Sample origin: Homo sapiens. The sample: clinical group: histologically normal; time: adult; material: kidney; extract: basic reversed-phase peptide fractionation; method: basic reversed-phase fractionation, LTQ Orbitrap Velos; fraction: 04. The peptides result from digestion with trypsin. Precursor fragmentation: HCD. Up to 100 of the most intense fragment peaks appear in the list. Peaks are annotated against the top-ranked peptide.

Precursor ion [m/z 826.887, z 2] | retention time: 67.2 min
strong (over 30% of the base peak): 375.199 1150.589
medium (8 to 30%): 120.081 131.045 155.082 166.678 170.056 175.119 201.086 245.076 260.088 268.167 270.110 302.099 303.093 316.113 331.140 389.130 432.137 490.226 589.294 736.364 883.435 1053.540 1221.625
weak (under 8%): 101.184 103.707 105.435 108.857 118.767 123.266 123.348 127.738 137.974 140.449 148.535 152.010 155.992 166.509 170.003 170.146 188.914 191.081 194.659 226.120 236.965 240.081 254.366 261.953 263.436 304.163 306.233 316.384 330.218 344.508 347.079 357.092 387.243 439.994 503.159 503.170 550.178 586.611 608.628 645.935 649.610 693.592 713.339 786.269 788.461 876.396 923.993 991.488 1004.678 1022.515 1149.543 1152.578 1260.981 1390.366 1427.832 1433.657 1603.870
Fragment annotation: 175.119 y1 +R | 304.163 y2 +E | 375.199 y3 +A | 490.226 y4 +D | 589.294 y5 +V | 736.364 y6 +F | 883.435 y7 +F | 1053.540 y9 +GL | 1150.589 y10 +P | 1221.625 y11 +A | 131.045 b1 +(carb)-S | 303.093 b3 +GD | 432.137 b4 +E | 503.170 b5 +A | 170.056 b2-18 | 155.082 PG internal | 201.086 EA internal | 226.120 APG internal | 245.076 DE internal | 268.167 PGL internal | 302.099 GDE internal | 316.113 DEA internal | 120.081 immonium F
Peptide matches:
* (carb)-SGDEAPGLFFVDAER (0.99)
Elemental formula: C72H105N19O26 | Monoisotopic mass: 1651.7478 Da | Protein match: Protein amnionless (AMN, Q9BXJ7) | Position in protein: 120-134 | Species: Homo sapiens | Order not shown by the fragments: G2-D3, G7-L8